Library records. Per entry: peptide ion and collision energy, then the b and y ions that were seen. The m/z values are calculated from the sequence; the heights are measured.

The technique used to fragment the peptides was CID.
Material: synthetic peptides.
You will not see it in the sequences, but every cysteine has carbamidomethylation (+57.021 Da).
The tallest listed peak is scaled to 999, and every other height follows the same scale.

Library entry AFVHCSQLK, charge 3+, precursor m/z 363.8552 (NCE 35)
219.113 130 b2
318.181 20 b3
386.692 60 y6++
436.226 999 y7++
509.761 290 y8++
635.318 30 y5

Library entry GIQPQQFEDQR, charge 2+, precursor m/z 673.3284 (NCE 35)
299.171 150 b3
303.178 80 y2
418.204 40 y3
524.283 330 b5
547.247 50 y4
588.276 370 y9++
652.341 40 b6
694.315 70 y5
799.410 30 b7
822.374 40 y6
928.452 30 b8
950.433 10 y7
1043.479 60 b9
1047.485 999 y8
1171.538 20 b10
1175.544 10 y9

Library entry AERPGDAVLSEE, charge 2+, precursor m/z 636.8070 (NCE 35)
201.087 10 b2
277.103 90 y2
357.188 260 b3
364.135 240 y3
398.701 10 b8++
454.241 30 b4
455.243 90 b9++
477.219 320 y4
498.759 130 b10++
511.262 20 b5
536.767 60 y10++
563.280 569 b11++
576.288 70 y5
601.288 40 y11++
626.289 90 b6
647.325 30 y6
697.326 120 b7
762.352 10 y7
796.395 679 b8
819.373 10 y8
909.479 999 b9
916.426 260 y9
996.511 340 b10
1072.527 50 y10
1125.553 120 b11

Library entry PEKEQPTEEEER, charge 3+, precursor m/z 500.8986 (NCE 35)
175.119 135 y1
227.103 189 b2
304.162 702 y2
306.653 81 b5++
346.148 54 y5++
355.198 189 b3
396.672 216 y6++
405.703 405 b7++
433.204 216 y3
445.199 999 y7++
470.225 270 b8++
484.240 297 b4
534.746 108 b9++
562.247 567 y4
573.749 27 y9++
599.267 162 b10++
612.299 405 b5
637.797 540 y10++
663.788 135 b11++
691.289 837 y5
702.318 459 y11++
792.337 216 y6
810.399 27 b7
889.390 216 y7

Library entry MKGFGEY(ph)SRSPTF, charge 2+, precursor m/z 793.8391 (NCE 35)
260.143 100 b2
267.134 20 y2
317.164 50 b3
364.187 80 y3
447.167 20 b7++
451.219 30 y4
464.233 110 b4
521.254 40 b5
533.716 10 y8++
562.226 80 y9++
568.733 30 b9++
607.320 70 y5
612.249 30 b10++
635.761 40 y10++
650.297 140 b6
660.776 60 b11++
664.271 60 y11++
694.352 230 y6
711.300 330 b12++
728.319 390 y12++
893.326 100 b7
937.382 340 y7
980.358 40 b8
1066.424 90 y8
1123.446 819 y9
1136.459 90 b9
1223.491 100 b10
1270.514 170 y10
1327.535 999 y11

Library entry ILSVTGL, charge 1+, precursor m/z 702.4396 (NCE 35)
227.175 313 b2
290.171 239 y3
314.207 194 b3
389.239 179 y4
413.276 537 b4
476.271 492 y5
514.324 999 b5
571.345 701 b6
589.356 313 y6

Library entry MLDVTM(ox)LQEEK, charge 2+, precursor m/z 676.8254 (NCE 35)
245.132 160 b2
276.155 60 y2
360.159 340 b3
405.198 210 y3
447.715 30 y7++
459.227 210 b4
497.250 20 y8++
533.257 270 y4
554.763 100 y9++
560.275 80 b5
611.305 160 y10++
646.341 270 y5
707.310 120 b6
793.376 280 y6
820.394 200 b7
894.424 989 y7
948.453 280 b8
993.492 250 y8
1077.495 110 b9
1108.519 999 y9
1206.538 110 b10
1221.603 40 y10

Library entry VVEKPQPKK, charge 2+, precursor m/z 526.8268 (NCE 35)
147.113 20 y1
199.144 360 b2
228.644 80 b4++
275.208 70 y2
328.187 200 b3
341.200 20 b6++
363.237 60 y6++
372.261 440 y3
389.727 70 b7++
427.758 290 y7++
453.774 110 b8++
456.282 50 b4
477.293 490 y8++
500.319 190 y4
553.334 10 b5
597.372 999 y5
681.393 320 b6
725.467 480 y6
778.446 50 b7
854.509 789 y7
906.541 529 b8
953.578 50 y8

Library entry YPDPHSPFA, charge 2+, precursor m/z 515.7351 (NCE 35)
237.123 90 y2
261.123 110 b2
328.164 20 y6++
334.176 330 y3
349.151 20 b6++
376.150 450 b3
385.677 30 y7++
397.677 60 b7++
421.208 280 y4
434.203 999 y8++
471.211 649 b8++
473.203 90 b4
558.267 70 y5
610.262 310 b5
655.320 470 y6
697.294 280 b6
770.347 180 y7
794.347 30 b7
867.400 120 y8
941.415 30 b8

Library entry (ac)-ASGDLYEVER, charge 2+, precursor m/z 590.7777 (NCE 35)
175.119 80 y1
201.087 20 b2
258.108 20 b3
304.162 280 y2
373.135 310 b4
403.230 260 y3
404.714 10 y6++
462.227 10 y7++
486.219 569 b5
490.738 40 y8++
532.273 549 y4
534.254 849 y9++
649.283 480 b6
695.336 999 y5
778.325 200 b7
808.420 190 y6
877.394 310 b8
923.447 100 y7
980.468 70 y8
1006.436 210 b9
1067.500 10 y9

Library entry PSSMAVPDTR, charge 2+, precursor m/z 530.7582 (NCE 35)
175.119 30 y1
185.092 70 b2
272.124 120 b3
276.167 999 y2
329.680 10 y6++
391.194 20 y3
395.200 10 y7++
403.165 100 b4
438.716 60 y8++
474.202 230 b5
482.232 30 y9++
488.246 959 y4
573.270 639 b6
587.315 390 y5
658.352 360 y6
670.323 20 b7
785.350 669 b8
789.392 120 y7
876.424 310 y8
886.398 10 b9
963.456 70 y9

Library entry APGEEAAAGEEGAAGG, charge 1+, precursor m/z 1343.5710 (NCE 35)
484.204 20 b5
555.241 30 b6
626.278 180 b7
647.263 30 y8
697.315 260 b8
718.300 110 y9
754.337 20 b9
789.337 110 y10
860.374 30 y11
883.379 200 b10
989.417 20 y12
1012.422 460 b11
1069.443 220 b12
1140.480 849 b13
1175.481 140 y14
1211.517 999 b14
1268.539 330 b15
1272.534 40 y15